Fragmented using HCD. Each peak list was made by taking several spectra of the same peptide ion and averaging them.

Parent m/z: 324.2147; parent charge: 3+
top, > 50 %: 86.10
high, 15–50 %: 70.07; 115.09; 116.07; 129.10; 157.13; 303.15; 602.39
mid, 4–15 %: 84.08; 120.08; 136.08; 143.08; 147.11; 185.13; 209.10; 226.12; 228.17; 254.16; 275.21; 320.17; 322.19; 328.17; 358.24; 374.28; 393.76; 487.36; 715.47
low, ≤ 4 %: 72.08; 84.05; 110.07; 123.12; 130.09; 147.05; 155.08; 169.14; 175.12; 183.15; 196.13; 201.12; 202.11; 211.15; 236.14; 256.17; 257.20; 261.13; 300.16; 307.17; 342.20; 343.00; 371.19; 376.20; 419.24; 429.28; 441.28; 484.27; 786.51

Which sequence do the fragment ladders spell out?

The precursor m/z of 324.2147 at charge 3+ translates to a neutral mass of 969.622 Da.

y series, read from the C-terminus, starting from water plus a proton (19.018):
y1 147.11: +128.09 = K
y2 275.21: +128.10 = K
y3 374.28: +99.07 = V
y4 487.36: +113.08 = L/I
y5 602.39: +115.03 = D
y6 715.47: +113.08 = L/I
y7 786.51: +71.04 = A
End of the y ladder to MH+: 184.12 = a gap that may be A + L/I (this step gives no order)

b-ion ladder, read starting at the N-terminus, from a single proton (1.007):
b2 185.13: +184.12 = a gap that may be A + L/I (this step gives no order)
b3 256.17: +71.04 = A

Sequence with mass gaps: [184.12 Da]ALDLVKK. Leu and Ile weigh the same, so both are written L.

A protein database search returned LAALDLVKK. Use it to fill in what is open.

- LA: calculated 184.121, observed 184.12
Its calculated mass is 969.622 Da, and the precursor gives 969.622.

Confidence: confident
Explained peaks: 147.11: y(1)+; 275.21: y(2)+; 374.28: y(3)+; 487.36: y(4)+; 602.39: y(5)+; 715.47: y(6)+; 358.24: y(6)++; 786.51: y(7)+; 393.76: y(7)++; 429.28: y(8)++; 185.13: b(2)+; 256.17: b(3)+; 129.10: y(1)-H2O+; 130.09: y(1)-NH3+; 257.20: y(2)-H2O+; 157.13: a(2)+; 228.17: a(3)+; 115.09: internal AA-CO; 143.08: internal AA; 300.16: internal ALD; 342.20: internal LDL; 371.19: internal AALD; 441.28: internal LDLV; 72.08: imm V; 84.08: imm K-NH3; 86.10: imm L/I